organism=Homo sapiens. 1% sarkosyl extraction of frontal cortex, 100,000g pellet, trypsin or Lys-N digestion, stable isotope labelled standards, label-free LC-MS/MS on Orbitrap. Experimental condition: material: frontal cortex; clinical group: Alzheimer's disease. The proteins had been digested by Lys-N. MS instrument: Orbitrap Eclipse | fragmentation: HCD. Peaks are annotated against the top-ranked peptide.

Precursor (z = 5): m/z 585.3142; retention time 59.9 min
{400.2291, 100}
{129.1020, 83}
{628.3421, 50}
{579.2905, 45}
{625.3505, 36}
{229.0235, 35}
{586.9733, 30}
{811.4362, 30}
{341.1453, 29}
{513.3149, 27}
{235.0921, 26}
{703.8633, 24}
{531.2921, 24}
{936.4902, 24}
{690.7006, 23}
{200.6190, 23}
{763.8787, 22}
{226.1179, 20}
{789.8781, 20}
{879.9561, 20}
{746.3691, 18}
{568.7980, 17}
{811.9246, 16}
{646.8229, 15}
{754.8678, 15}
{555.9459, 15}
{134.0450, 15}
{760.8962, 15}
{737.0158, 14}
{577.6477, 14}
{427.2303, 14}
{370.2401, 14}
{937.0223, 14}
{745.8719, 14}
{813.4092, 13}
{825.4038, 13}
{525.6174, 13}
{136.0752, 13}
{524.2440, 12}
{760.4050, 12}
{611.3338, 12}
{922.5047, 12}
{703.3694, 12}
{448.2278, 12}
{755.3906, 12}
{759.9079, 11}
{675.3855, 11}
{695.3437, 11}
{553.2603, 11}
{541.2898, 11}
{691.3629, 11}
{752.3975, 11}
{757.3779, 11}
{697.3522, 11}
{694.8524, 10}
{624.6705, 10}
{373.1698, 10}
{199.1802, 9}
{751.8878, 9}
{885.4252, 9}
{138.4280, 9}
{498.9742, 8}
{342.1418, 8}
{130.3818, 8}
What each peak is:
200.6190: y3++
226.1179: internal-AGP
341.1453: internal-PQD
370.2401: b3+
373.1698: internal-VTGD
400.2291: y3+
427.2303: y7++
513.3149: y4+
541.2898: b16+++
568.7980: b11++
586.9733: b17+++
624.6705: b18+++
625.3505: b12++
628.3421: y5+
690.7006: b20+++
811.4362: b16++
879.9561: b17++
936.4902: b18++
Call: KQLPSAGPDKNLVTGDHIPTPQDLPQR (90%)
Modified residues: none | Formula: C127H208N38O41 | Precursor error: -0.4 ppm | Intensity explained: 40% | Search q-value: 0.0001 | Source protein: Alpha-endosulfine (ENSA, O43768) | Location: 80-106 | Observed mass: 2921.535 Da